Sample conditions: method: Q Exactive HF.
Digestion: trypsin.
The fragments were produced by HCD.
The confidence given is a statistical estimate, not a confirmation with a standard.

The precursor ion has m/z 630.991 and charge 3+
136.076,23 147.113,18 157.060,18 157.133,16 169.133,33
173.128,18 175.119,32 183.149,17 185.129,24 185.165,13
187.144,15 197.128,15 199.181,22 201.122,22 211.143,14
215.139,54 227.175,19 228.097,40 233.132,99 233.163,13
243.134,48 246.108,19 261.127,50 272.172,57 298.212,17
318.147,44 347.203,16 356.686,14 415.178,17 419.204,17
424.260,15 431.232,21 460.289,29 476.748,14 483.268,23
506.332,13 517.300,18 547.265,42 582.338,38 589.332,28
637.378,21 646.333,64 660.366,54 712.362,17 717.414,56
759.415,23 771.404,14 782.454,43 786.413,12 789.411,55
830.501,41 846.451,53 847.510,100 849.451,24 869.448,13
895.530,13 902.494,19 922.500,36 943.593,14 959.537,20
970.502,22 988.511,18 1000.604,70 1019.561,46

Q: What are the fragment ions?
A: 175.119 -> y1 +R, 272.172 -> y2 +P, 419.204 -> y3 +M(+15.99), 547.265 -> y4 +Q, 646.333 -> y5 +V, 759.415 -> y6 +I, 846.451 -> y7 +S, 959.537 -> y8 +L, 246.108 -> b3 +SSA, 483.268 -> y4-CH4SO, 582.338 -> y5-CH4SO, 782.454 -> y7-CH4SO, 895.530 -> y8-CH4SO, 157.060 -> b2-H2O, 228.097 -> b3-H2O

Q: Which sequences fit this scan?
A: SSALSGNDSLLSIVQM(+15.99)PR (confidence 99%)

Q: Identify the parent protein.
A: phosphoribosylaminoimidazole carboxylase (PANT1444_LOCUS3133, A0A7S0E463, Phaeocystis antarctica), residues 168 to 185.